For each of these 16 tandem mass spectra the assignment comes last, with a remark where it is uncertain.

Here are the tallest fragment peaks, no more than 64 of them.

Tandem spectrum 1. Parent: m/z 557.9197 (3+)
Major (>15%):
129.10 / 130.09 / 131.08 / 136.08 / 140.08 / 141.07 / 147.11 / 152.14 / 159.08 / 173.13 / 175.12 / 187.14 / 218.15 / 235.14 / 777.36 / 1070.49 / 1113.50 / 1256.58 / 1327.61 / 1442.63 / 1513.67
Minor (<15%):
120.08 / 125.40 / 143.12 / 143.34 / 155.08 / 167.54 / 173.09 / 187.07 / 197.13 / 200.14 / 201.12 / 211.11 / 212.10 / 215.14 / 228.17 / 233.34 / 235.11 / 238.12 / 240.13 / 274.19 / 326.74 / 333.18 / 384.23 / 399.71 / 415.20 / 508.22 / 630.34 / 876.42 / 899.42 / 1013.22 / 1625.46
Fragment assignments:
y1 +K 147.11
y2 +A 218.15
y3 +D 333.18
y7 777.36
y8 +V 876.42
y11 +GEH(cam) 1256.58
y12 +A 1327.61
y13 +D 1442.63
y14 +A 1513.67
b2 +GT 159.08
y1-H2O 129.10
y1-NH3 130.09
y2-H2O 200.14
y2-NH3 201.12
b2-H2O 141.07
b3-H2O 212.10
a2 131.08
int TA-H2O 155.08
int TA 173.09
int AD 187.07
Best match: GTADAGEH(cam)VSDEIDAK
Probability: 55%
Lower-ranked matches: GTADAGE(cam)HVSDEIDAK (15%); anything else (30%)
Localization is not certain.

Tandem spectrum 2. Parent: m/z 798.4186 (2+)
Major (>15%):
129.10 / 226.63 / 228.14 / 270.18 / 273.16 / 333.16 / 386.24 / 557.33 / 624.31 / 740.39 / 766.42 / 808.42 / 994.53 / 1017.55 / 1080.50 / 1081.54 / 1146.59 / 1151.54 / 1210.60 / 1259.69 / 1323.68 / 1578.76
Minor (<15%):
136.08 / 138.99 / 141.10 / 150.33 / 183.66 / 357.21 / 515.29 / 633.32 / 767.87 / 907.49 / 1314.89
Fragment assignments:
y6 624.31
y8 +AI 808.42
y9 +V 907.49
y10 +S 994.53
y12 +ES 1210.60
y13 +L 1323.68
b2 +(cam)-SK 273.16
b3 +L 386.24
b4 +E 515.29
y1-H2O 129.10
y12-CH4SO 1146.59
y13-CH4SO 1259.69
prec-CH4SO 2+ 766.42
Best match: (cam)-SKLESSVAITTM(ox)GAK
Probability: 50%
Lower-ranked matches: SK(cam)LESSVAITTM(ox)GAK (20%); anything else (30%)
Localization is not certain.

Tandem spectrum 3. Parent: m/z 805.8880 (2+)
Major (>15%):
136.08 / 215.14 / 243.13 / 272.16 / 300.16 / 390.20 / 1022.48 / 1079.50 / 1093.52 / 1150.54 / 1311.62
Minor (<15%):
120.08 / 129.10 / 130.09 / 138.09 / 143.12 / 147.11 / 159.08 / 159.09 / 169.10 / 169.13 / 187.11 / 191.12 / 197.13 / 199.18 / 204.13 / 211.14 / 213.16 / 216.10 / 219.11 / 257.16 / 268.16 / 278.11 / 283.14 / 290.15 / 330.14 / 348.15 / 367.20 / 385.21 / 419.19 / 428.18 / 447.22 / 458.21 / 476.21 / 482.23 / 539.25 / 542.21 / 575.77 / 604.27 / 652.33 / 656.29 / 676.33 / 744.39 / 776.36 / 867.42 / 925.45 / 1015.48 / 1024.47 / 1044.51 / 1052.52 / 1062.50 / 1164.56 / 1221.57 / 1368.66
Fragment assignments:
y1 +K 147.11
y2 +G 204.13
y3 +Y 367.20
y4 +D(cam) 539.25
y5 +I 652.33
y7 +NT 867.42
y9 +PD 1079.50
y10 +A 1150.54
y10 2+ 575.77
y11 +A 1221.57
b2 +IE 243.13
b3 +F 390.20
y1-H2O 129.10
y1-NH3 130.09
y2-NH3 187.11
a2 215.14
int AP 169.10
int FA-CO 191.12
int NT 216.10
int FA 219.11
int FAA 290.15
int EFA-H2O 330.14
int EFA 348.15
int EFAA 419.19
int PDNT 428.18
immonium F 120.08
immonium Y 136.08
Best match: IEFAAPDNTID(cam)YGK
Probability: 75%
Lower-ranked matches: anything else (25%)

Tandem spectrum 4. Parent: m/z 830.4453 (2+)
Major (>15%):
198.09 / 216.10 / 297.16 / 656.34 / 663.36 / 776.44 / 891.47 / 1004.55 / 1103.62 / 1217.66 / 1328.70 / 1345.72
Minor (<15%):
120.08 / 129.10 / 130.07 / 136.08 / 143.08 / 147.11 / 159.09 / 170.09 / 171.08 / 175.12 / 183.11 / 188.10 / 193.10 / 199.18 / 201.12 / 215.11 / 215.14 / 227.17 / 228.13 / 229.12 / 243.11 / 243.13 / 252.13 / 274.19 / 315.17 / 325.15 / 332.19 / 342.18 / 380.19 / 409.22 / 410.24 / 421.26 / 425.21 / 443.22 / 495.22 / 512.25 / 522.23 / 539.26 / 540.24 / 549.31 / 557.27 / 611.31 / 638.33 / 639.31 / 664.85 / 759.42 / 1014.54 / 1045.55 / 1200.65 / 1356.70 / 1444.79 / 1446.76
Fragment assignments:
y1 +R 175.12
y2 +V 274.19
y3 +F 421.26
y4 +Q 549.31
y5 +N 663.36
y6 +L 776.44
y7 +D 891.47
y8 +L 1004.55
y9 +V 1103.62
y10 +N 1217.66
y11 +Q 1345.72
y12 +V 1444.79
b2 +(cam)-GT 216.10
b3 +V 315.17
b4 +Q 443.22
b5 +N 557.27
b6 +V 656.34
y6-NH3 759.42
y11-NH3 1328.70
y11-NH3 2+ 664.85
b2-H2O 198.09
b3-H2O 297.16
b4-H2O 425.21
b5-H2O 539.26
b5-NH3 540.24
b6-H2O 638.33
b6-NH3 639.31
a2 188.10
int TV-H2O 183.11
int TV 201.12
int QN-CO 215.11
int VQ 228.13
int LD 229.12
int QN 243.11
int VQN 342.18
immonium F 120.08
Best match: (cam)-GTVQNVLDLNQFVR
Probability: 40%
Lower-ranked matches: anything else (60%)

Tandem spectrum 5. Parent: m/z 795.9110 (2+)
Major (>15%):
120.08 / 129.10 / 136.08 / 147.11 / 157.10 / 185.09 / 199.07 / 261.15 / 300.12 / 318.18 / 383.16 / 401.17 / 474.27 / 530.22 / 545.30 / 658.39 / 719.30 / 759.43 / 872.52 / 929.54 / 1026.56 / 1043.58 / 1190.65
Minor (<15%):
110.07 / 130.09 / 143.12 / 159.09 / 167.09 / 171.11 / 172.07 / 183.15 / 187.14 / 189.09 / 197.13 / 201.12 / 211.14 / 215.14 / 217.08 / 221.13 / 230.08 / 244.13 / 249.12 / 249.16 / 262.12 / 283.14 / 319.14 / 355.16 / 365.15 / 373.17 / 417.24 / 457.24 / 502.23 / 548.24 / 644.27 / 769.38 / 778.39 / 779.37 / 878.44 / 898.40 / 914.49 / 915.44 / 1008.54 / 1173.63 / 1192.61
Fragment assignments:
y1 +K 147.11
y2 +N 261.15
y3 +G 318.18
y4 +V 417.24
y5 +G 474.27
y6 +A 545.30
y7 +L 658.39
y8 +T 759.43
y9 +L 872.52
y10 +G 929.54
y11 +N 1043.58
y12 +F 1190.65
b2 +(fo)-GV 185.09
b3 +D 300.12
b4 +T 401.17
b5 +F 548.24
b7 +NG 719.30
y1-H2O 129.10
y1-NH3 130.09
y2-NH3 244.13
y5-NH3 457.24
y11-NH3 1026.56
y12-NH3 1173.63
b4-H2O 383.16
b5-H2O 530.22
b6-H2O 644.27
a2 157.10
a4 373.17
int GL-CO 143.12
int GL 171.11
int NG 172.07
int LT-CO 187.14
int DT-CO 189.09
int LT-H2O 197.13
int DT-H2O 199.07
int LT 215.14
int DT 217.08
int TF-CO 221.13
int TF 249.12
int FN 262.12
int FNG 319.14
immonium F 120.08
Best match: (fo)-GVDTFNGLTLAGVGNK
Probability: 90%
Lower-ranked matches: none close

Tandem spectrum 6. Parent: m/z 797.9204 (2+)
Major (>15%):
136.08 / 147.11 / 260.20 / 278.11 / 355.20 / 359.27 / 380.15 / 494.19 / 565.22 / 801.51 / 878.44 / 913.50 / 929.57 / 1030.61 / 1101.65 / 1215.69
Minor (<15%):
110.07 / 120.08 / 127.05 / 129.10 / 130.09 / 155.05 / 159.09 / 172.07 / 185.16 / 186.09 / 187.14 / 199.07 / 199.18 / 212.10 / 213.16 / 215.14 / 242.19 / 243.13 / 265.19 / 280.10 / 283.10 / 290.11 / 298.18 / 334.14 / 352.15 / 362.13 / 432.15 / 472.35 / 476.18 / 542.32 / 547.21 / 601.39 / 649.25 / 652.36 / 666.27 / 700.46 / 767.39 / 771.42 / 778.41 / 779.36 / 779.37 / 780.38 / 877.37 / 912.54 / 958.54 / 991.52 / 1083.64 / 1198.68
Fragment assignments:
y1 +K 147.11
y2 +L 260.20
y3 +V 359.27
y4 +I 472.35
y5 +E 601.39
y6 +V 700.46
y7 +T 801.51
y8 +Q 929.57
y9 +T 1030.61
y10 +A 1101.65
y11 +N 1215.69
b3 +(fo)-TSY 380.15
b4 +N 494.19
b5 +A 565.22
b6 +T 666.27
y1-H2O 129.10
y1-NH3 130.09
y2-H2O 242.19
y8-NH3 912.54
y10-H2O 1083.64
y10-H2O 2+ 542.32
y11-NH3 1198.68
b2-H2O 199.07
b3-H2O 362.13
b4-H2O 476.18
b5-H2O 547.21
b8-H2O 877.37
a3 352.15
int IV-CO 185.16
int NA 186.09
int IV 213.16
int EI-CO 215.14
int EI 243.13
int YN 278.11
immonium Y 136.08
Best match: (fo)-TSYNATQTVEIVLK
Probability: 70%
Lower-ranked matches: TS(fo)YNATQTVEIVLK (10%); T(fo)SYNATQTVEIVLK (5%)
Localization is not certain.
Species: Flavobacterium johnsoniae

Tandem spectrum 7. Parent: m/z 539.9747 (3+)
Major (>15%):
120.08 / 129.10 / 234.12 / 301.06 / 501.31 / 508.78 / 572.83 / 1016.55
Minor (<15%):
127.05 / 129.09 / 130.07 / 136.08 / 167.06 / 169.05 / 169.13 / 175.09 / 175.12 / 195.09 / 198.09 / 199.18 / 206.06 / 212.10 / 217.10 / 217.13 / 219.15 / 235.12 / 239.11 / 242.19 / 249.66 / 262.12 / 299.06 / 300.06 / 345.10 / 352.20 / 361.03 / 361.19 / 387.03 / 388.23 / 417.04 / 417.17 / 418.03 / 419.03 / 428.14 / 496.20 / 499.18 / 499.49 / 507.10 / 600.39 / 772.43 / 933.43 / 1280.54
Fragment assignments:
y1 +R 175.12
y3 +NV 388.23
y4 +I 501.31
y5 +V 600.39
y6 +D(cam) 772.43
y8 +PF 1016.55
y8 2+ 508.78
y9 2+ +K 572.83
b2 +NF 262.12
b3 +V 361.19
a2 234.12
int LK 242.19
immonium F 120.08
Best match: NFVLKPFD(cam)VINVR
Probability: 90%
Lower-ranked matches: none close
Species: Flavobacterium johnsoniae

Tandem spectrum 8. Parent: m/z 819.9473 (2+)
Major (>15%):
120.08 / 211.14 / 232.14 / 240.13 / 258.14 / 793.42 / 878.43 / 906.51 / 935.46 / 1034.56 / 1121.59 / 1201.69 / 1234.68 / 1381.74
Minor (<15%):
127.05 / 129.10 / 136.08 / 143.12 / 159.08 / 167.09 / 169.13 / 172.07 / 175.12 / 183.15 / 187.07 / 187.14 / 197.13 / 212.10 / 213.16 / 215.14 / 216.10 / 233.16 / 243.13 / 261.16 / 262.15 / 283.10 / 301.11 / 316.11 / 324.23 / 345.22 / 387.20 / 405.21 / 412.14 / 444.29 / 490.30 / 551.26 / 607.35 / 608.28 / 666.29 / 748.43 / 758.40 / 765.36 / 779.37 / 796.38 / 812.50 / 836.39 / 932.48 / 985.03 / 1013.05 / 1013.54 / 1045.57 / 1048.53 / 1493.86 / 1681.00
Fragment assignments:
y1 +R 175.12
y2 +G 232.14
y3 +I 345.22
y4 +V 444.29
y5 +Y 607.35
y6 +E(cam) 793.42
y7 +L 906.51
y8 +Q 1034.56
y9 +S 1121.59
y10 +L 1234.68
y11 +F 1381.74
b3 +GSI 258.14
b4 +F 405.21
b2-H2O 127.05
b3-H2O 240.13
b4-H2O 387.20
int VI 213.16
int SQ 216.10
int IF-CO 233.16
int IF 261.16
immonium F 120.08
immonium Y 136.08
Best match: GSIFLSQLE(cam)YVIGR
Probability: 90%
Lower-ranked matches: none close
Species: Flavobacterium johnsoniae

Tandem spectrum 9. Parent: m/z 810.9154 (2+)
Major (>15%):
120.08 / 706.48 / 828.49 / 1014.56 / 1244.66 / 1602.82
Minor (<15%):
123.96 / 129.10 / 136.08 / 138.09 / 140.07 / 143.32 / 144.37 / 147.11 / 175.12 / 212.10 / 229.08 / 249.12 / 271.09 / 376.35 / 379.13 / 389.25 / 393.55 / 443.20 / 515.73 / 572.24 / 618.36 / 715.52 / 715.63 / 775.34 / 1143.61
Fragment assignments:
y1 +R 175.12
y3 +TI 389.25
y5 +TQ 618.36
y7 +PI 828.49
y8 +E(cam) 1014.56
y10 +TE 1244.66
b2-H2O 212.10
int TF 249.12
immonium F 120.08
Best match: QTFTEE(cam)PITQTIR
Probability: 75%
Lower-ranked matches: anything else (25%)

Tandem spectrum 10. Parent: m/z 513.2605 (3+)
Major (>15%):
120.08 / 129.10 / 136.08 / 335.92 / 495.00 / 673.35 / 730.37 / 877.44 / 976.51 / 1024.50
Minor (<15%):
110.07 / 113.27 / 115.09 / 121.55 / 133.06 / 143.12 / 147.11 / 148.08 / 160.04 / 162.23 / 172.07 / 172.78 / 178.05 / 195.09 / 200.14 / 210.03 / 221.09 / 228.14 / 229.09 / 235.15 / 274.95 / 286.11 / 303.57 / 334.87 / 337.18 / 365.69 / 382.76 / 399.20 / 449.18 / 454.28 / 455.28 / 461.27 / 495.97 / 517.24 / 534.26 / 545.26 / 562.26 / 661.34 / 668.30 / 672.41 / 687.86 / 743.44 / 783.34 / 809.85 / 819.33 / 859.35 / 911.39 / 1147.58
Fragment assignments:
y1 +K 147.11
y3 +KE(cam) 461.27
y5 +PD 673.35
y5 2+ 337.18
y6 +G 730.37
y6 2+ 365.69
y7 +F 877.44
y8 +V 976.51
y12 2+ 687.86
b2 +YG 221.09
b4 +NN 449.18
b5 +I 562.26
b6 +V 661.34
y1-H2O 129.10
int GN 172.07
int NI-CO 200.14
int NI 228.14
int NN 229.09
int GNN 286.11
int GNNI 399.20
immonium F 120.08
immonium Y 136.08
Best match: YGNNIVFGPDKE(cam)K
Probability: 50%
Lower-ranked matches: YGNNIVFGPDK(cam)EK (20%); anything else (30%)
Localization is not certain.

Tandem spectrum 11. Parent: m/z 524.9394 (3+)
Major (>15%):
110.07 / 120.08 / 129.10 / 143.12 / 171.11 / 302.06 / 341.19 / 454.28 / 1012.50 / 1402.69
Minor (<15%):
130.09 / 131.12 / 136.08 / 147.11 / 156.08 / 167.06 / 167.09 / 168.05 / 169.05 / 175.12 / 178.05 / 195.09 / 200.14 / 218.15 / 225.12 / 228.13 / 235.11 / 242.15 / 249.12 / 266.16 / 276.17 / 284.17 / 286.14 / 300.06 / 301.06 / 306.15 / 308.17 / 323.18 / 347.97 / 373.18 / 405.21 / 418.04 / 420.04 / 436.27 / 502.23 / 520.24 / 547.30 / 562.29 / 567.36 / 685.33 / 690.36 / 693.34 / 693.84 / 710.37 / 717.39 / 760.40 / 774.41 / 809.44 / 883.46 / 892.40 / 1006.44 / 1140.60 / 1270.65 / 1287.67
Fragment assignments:
y1 +K 147.11
y2 +H 284.17
y3 +G 341.19
y4 +L 454.28
y5 +I 567.36
y8 +DSN 883.46
y9 +E 1012.50
y10 +K 1140.60
y11 +F 1287.67
y12 +D 1402.69
b2 +GI 171.11
b3 +D 286.14
b8 892.40
b9 +N 1006.44
y1-H2O 129.10
y1-NH3 130.09
y2-H2O 266.16
y3-H2O 323.18
y4-H2O 436.27
y10-NH3 2+ 562.29
y11-NH3 1270.65
y12-NH3 2+ 693.34
a2 143.12
int GH-CO 167.09
int GH 195.09
int NI-CO 200.14
int NI 228.13
int FK 276.17
int LGH 308.17
int FKE 405.21
int DFKE 520.24
immonium H 110.07
immonium F 120.08
Best match: GIDFKEDSNILGHK
Probability: 75%
Lower-ranked matches: anything else (25%)

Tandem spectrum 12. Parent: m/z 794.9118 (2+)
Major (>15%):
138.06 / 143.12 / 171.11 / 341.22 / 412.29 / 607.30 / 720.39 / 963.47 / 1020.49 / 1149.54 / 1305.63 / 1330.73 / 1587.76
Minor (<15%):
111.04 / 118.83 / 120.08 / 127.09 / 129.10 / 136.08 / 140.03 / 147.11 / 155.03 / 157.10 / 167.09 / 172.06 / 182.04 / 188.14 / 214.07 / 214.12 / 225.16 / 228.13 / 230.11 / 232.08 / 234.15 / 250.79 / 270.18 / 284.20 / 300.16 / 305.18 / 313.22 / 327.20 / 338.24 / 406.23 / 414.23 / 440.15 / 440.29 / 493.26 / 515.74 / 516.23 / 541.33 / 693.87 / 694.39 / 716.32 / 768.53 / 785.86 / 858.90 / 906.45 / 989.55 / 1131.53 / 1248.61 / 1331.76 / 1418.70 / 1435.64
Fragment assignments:
y1 +K 147.11
y2 +S 234.15
y3 +A 305.18
y4 +T 406.23
y5 +S 493.26
y6 +N 607.30
y7 +L 720.39
y8 +E(cam) 906.45
y9 +G 963.47
y10 +G 1020.49
y11 +E 1149.54
y12 +V 1248.61
y13 +G 1305.63
y14 +L 1418.70
b2 +GI 171.11
b3 +L 284.20
b4 +G 341.22
b5 +V 440.29
y1-H2O 129.10
y11-H2O 1131.53
a2 143.12
a4 313.22
a5 412.29
int GV 157.10
int LN 228.13
int LGV 270.18
int E(cam)L 300.16
Best match: GILGVEGGE(cam)LNSTASK
Probability: 90%
Lower-ranked matches: none close

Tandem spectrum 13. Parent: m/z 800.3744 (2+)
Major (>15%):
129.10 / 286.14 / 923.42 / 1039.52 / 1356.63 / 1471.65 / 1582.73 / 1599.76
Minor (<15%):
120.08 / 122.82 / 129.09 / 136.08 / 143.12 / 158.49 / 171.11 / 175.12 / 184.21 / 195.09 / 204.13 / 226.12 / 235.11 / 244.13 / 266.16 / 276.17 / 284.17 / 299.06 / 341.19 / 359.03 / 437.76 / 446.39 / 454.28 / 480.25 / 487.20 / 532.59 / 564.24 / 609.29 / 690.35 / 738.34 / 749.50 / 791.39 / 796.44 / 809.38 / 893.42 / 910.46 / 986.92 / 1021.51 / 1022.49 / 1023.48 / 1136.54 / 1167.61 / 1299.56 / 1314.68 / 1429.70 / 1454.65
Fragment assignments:
y1 +R 175.12
y4 +SAF 480.25
y5 +E 609.29
y6 +E 738.34
y7 +A 809.38
y8 +N 923.42
y9 +V 1022.49
y10 +N 1136.54
y12 +GY 1356.63
y13 +N(deam) 1471.65
b2 +KN(deam) 244.13
b2-H2O 226.12
immonium F 120.08
immonium Y 136.08
Best match: KN(deam)GYNVNAEESAFR
Probability: 90%
Lower-ranked matches: none close

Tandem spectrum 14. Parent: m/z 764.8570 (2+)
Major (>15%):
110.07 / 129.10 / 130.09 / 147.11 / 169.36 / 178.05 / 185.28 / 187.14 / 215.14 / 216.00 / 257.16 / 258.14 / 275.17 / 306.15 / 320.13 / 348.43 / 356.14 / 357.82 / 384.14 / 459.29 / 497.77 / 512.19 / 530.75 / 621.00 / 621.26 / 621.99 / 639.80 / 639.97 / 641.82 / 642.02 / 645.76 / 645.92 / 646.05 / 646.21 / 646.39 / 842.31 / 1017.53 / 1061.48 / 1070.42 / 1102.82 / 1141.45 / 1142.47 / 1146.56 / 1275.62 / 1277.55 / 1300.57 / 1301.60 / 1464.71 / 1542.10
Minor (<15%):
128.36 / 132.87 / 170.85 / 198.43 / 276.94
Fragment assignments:
y1 +K 147.11
y2 +Q 275.17
y4 +AI 459.29
y9 1017.53
y11 2+ +HQ 641.82
b3 +(fo)-M(ox)AH 384.14
b4 +Q 512.19
b7 +SQD 842.31
b9 +LD 1070.42
b10 +A 1141.45
y1-H2O 129.10
y1-NH3 130.09
y2-H2O 257.16
y2-NH3 258.14
b3-CH4SO 320.13
a3 356.14
immonium H 110.07
Best match: (fo)-M(ox)AHQSQDLDAIQK
Probability: 75%
Lower-ranked matches: anything else (25%)

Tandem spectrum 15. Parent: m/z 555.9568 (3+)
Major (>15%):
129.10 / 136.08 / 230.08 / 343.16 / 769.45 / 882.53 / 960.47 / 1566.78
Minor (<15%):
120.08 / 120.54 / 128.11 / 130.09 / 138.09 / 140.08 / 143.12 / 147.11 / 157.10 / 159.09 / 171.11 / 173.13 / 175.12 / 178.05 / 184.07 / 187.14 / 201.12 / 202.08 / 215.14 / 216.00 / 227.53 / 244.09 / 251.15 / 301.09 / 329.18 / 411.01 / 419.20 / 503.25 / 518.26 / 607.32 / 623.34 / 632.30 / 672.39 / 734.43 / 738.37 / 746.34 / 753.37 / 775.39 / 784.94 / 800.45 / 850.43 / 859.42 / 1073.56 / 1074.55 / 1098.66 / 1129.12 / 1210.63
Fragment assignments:
y1 +R 175.12
y4 +NS(fo)V 503.25
y5 +E 632.30
y6 +N 746.34
y7 +L 859.42
y8 +T 960.47
y9 +L 1073.56
y10 +H 1210.63
y14 1566.78
b2 +VG 157.10
b4 +EG 343.16
y14-NH3 2+ 775.39
a2 129.10
int GEG 244.09
int TLN 329.18
Best match: VGEGIHLTLNENS(fo)VR
Probability: 85%
Lower-ranked matches: anything else (15%)
Species: Flavobacterium johnsoniae

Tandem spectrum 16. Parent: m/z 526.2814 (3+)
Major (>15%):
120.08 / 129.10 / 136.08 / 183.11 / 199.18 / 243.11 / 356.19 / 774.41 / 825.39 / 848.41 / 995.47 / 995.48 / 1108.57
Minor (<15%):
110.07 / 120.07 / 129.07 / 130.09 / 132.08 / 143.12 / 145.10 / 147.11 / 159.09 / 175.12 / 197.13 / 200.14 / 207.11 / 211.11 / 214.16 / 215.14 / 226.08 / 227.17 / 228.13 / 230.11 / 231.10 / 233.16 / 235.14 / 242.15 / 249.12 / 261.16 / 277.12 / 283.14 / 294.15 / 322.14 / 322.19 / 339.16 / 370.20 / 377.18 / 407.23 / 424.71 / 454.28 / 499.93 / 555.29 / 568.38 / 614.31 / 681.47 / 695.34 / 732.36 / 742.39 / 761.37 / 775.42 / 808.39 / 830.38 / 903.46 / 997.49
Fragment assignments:
y1 +K 147.11
y3 +H(cam)L 454.28
y4 +C(cam) 614.31
y5 +F 761.37
y6 +S 848.41
y6 2+ 424.71
y7 +F 995.48
y8 +I 1108.57
b2 +LN 228.13
b3 +Q 356.19
y1-H2O 129.10
y1-NH3 130.09
b2-NH3 211.11
b3-NH3 339.16
a2 200.14
immonium H 110.07
immonium F 120.08
Best match: LNQIIFSFC(cam)H(cam)LK
Probability: 75%
Lower-ranked matches: anything else (25%)

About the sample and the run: Sample origin: Flavobacterium johnsoniae. The enzyme used for digestion was trypsin. The mass spectrometer was Q Exactive Plus. Note that fragments of known charge are reported as if singly charged.